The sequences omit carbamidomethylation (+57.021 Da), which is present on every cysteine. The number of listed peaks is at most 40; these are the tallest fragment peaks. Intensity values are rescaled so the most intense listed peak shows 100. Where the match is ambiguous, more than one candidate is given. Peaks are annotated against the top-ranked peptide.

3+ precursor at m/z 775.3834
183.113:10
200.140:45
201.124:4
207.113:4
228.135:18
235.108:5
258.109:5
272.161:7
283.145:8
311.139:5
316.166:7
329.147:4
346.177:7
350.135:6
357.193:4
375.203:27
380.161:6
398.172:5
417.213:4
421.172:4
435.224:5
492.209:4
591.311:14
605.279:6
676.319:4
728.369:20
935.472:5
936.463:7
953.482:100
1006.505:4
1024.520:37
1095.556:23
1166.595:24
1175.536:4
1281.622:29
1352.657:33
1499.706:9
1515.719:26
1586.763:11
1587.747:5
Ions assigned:
ion	m/z
y6	591.311
y7	728.369
y9	953.482
y10	1024.520
y11	1095.556
y12	1166.595
y13	1281.622
y14	1352.657
y15	1515.719
y16	1586.763
b2	228.135
b3	375.203
y9-H2O	935.472
y9-NH3	936.463
y10-H2O	1006.505
b3-H2O	357.193
a2	200.140
SL-H2O internal	183.113
SL internal	201.124
AY-CO internal	207.113
AY internal	235.108
ADA internal	258.109
SLA internal	272.161
FY-CO internal	283.145
FY internal	311.139
ADAA internal	329.147
YAD internal	350.135
FYS-H2O internal	380.161
FYS internal	398.172
AYAD internal	421.172
YSLA internal	435.224
PQHGNA internal	605.279
Proposed peptides:
1) NLFYSLAYADAAAPQHGNATTK (confidence 99%)
Mods: none
Chemical formula: C104H154N28O33
Monoisotopic mass: 2323.1233 Da
Matched intensity: 92%
Bonds covered: 12 of 21
Stretches of unproven order: N1-L2, Y4-L6, P14-Q15, G17-K22

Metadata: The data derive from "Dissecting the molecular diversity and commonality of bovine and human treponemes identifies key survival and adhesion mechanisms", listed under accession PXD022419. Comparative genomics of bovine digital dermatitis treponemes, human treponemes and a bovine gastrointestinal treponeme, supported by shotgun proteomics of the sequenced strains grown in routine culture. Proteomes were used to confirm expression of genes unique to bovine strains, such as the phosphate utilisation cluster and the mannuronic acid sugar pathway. Sample details: organism: Treponema phagedenis; material: cell pellet. The protease used was trypsin. Spectrometer: Q Exactive.